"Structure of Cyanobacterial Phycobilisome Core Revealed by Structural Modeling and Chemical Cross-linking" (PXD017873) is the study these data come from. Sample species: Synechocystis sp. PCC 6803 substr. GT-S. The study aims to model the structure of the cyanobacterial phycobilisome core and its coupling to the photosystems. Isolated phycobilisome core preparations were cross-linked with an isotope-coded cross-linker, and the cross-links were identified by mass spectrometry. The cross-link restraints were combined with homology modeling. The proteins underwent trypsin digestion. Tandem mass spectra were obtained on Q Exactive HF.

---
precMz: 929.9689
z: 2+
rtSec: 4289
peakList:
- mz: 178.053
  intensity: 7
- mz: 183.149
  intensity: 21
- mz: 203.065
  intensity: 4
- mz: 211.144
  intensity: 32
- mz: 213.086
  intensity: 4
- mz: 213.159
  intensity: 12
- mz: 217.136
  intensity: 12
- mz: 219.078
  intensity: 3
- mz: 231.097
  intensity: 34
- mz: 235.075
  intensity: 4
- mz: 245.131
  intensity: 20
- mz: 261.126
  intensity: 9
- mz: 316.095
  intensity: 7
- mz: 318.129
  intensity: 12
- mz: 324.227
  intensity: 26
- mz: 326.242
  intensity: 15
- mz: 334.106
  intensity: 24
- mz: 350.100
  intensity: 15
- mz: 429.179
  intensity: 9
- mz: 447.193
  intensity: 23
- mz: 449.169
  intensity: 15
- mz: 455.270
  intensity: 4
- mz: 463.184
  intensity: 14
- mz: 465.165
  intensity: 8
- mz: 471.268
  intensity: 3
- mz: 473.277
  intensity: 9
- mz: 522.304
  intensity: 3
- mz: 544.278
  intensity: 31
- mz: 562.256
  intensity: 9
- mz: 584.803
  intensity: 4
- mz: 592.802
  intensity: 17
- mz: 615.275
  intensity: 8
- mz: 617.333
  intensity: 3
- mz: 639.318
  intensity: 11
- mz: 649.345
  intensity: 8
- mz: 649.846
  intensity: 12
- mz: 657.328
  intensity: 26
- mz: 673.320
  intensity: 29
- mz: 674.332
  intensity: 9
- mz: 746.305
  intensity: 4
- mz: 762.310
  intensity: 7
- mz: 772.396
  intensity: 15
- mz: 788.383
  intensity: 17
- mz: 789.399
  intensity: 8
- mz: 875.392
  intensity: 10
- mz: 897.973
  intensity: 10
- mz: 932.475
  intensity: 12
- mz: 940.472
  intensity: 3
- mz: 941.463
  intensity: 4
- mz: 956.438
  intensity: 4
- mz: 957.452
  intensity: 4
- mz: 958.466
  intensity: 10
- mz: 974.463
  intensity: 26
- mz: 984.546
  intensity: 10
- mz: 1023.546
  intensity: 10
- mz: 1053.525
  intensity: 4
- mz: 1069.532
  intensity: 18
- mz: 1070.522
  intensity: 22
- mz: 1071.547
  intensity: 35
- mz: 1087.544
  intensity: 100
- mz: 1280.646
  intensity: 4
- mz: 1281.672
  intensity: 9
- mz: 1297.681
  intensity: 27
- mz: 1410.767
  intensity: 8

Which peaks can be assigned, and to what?
231.097 = y2 +DP | 318.129 = y3 +S | 449.169 = y4 +M | 562.256 = y5 +I | 772.396 = y7 +PI | 213.159 = b2 +VL | 326.242 = b3 +I | 473.277 = b4 +M[Oxidation] | 617.333 = b6 +GS | 974.463 = b10 | 1087.544 = b11 +L | 1297.681 = b13 +PI | 1410.767 = b14 +I | 213.086 = y2-18 | 657.328 = y6-18 | 455.270 = b4-18 | 956.438 = b10-18 | 1023.546 = b11-64 | 1069.532 = b11-18 | 1070.522 = b11-17 | 1280.646 = b13-17 | 897.973 = p-64^2 | 183.149 = LP-28 internal | 203.065 = SD internal | 211.144 = LP internal | 217.136 = IM-28 internal | 219.078 = MS internal | 245.131 = IM internal | 261.126 = IM[Oxidation] internal | 316.095 = MSD-18 internal | 324.227 = LPI internal | 334.106 = MSD internal | 447.193 = IMSD internal

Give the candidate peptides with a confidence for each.
VLIM[Oxidation]GSGEGNLPIIMSDP (confidence 0.99)

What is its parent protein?
Slr1768 protein (slr1768, P73049), residues 281 to 298.

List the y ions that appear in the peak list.
y2, y3, y4, y5 and y7.